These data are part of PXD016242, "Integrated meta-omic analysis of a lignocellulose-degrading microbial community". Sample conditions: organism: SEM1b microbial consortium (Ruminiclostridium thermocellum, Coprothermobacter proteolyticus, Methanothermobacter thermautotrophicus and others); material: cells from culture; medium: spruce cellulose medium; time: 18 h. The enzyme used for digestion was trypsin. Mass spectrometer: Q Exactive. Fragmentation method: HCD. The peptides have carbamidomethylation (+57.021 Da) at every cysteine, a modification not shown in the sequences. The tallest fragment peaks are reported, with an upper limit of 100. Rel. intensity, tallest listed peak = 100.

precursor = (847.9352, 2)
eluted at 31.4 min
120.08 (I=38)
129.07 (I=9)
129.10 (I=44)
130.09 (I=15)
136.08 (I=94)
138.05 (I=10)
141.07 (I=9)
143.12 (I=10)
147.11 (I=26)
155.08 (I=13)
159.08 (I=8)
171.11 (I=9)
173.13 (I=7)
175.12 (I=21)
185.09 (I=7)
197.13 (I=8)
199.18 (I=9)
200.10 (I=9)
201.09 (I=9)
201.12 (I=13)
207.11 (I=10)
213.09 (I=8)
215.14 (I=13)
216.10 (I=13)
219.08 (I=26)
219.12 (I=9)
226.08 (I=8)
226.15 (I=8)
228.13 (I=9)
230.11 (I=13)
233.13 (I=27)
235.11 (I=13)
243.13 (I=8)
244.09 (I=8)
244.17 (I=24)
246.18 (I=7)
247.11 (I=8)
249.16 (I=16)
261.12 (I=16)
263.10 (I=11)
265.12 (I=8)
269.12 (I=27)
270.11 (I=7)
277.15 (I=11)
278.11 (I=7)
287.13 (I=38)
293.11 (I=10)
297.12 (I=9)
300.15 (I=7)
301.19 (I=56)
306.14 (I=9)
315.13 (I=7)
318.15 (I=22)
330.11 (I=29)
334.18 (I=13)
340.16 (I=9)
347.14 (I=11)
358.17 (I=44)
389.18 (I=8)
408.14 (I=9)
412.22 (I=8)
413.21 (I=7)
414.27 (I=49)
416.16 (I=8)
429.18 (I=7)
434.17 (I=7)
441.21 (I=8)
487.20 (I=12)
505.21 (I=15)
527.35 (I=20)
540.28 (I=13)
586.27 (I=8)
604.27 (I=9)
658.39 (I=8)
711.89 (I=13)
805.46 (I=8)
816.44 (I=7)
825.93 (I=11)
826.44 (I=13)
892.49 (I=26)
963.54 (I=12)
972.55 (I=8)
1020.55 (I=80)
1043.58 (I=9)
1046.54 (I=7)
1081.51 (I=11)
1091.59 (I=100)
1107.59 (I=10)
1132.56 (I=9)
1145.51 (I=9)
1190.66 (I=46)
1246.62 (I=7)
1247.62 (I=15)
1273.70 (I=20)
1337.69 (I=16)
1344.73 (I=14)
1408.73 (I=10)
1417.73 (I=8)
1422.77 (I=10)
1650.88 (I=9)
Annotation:
- 1091.59: y11+
- 1020.55: y10+
- 301.19: y3+
- 414.27: y4+
- 1190.66: y12+
- 129.10: y1-H2O+
- 358.17: b4+
- 287.13: b3+
- 120.08: imm. F
- 269.12: b3-H2O+
- 147.11: y1+
- 892.49: y8+
- 219.08: AM[Oxidation] internal
- 244.17: y2+
- 318.15: AM[Oxidation]V internal
- 1273.70: y13-CH4SO+
- 527.35: y5+
- 1337.69: y13+
- 130.09: y1-NH3+
- 505.21: b5+
- 1344.73: y14-CH4SO+
- 216.10: SQ internal
- 540.28: b6-CH4SO+
- 155.08: GP internal
- 235.11: SF internal
- 487.20: b5-H2O+
- 963.54: y9+
- 347.14: QAM[Oxidation] internal
- 1408.73: y14+
- 207.11: SF-CO internal
- 143.12: VA-CO internal
- 129.07: AG internal
- 219.12: M[Oxidation]V-CO internal
- 306.14: ASF internal
- 228.13: VAG internal
- 171.11: VA internal
- 604.27: b6+
- 141.07: b2-H2O+
- 340.16: b4-H2O+
- 200.10: QA internal
- 226.15: y2-H2O+
- 247.11: M[Oxidation]V internal
- 389.18: AM[Oxidation]VA internal
- 441.21: b5-CH4SO+
- 658.39: y6+
- 159.08: b2+
- 805.46: y7+
- 586.27: b6-H2O+
- 434.17: SQAM[Oxidation] internal
- 270.11: b3-NH3+
Assignment: ASQAM[Oxidation]VAGASFMLLGPK - 0.99
Modified residues: oxidation on M5
Formula: C74H123N19O22S2
Theoretical neutral mass: 1693.8531 Da
Share of listed intensity explained: 63%
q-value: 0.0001
Source protein: CobW/HypB/UreG nucleotide-binding domain-containing protein (COPRO5265_1089, B5Y9F3)
Protein positions: 95-111
Taxon: Coprothermobacter proteolyticus
Measured neutral mass: 1693.856 Da
Residues whose order the peaks leave open: A1-S2